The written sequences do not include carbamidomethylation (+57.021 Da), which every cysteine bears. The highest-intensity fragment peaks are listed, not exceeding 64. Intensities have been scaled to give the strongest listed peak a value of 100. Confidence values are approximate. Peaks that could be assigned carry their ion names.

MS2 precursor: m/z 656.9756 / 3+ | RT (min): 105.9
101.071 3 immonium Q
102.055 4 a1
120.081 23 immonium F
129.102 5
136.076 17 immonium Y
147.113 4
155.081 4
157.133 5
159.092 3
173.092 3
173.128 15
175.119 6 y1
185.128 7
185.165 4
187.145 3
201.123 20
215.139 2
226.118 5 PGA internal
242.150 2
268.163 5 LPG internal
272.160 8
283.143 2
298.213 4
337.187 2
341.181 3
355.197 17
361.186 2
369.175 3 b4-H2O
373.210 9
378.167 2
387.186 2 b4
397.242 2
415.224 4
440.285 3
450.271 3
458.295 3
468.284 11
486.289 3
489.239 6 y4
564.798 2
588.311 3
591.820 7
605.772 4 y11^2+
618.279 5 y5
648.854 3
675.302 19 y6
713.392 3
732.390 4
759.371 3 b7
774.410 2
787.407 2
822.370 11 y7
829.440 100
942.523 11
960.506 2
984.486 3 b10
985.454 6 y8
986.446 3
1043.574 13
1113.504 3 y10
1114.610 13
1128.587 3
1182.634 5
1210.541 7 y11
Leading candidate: ESGIVCLPGAYFGEGQER
Reliability: 99%
Modified residues: only the fixed ones; Calculated mass: 1967.9047 Da; Matched intensity: 28%; Backbone bonds with an ion: 9 of 17; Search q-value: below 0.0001
Likely interfering peptide: SLATLPSLDELR, charge 2, m/z 657.87; its peaks: b2 201.123, b3 272.160, b4 373.210, b5 486.289, y6 732.390, y7 829.440, y8 942.523, y9 1043.574, y10 1114.610

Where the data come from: Digestion enzyme: trypsin. MS instrument: Orbitrap Exploris 480 | fragmentation: HCD.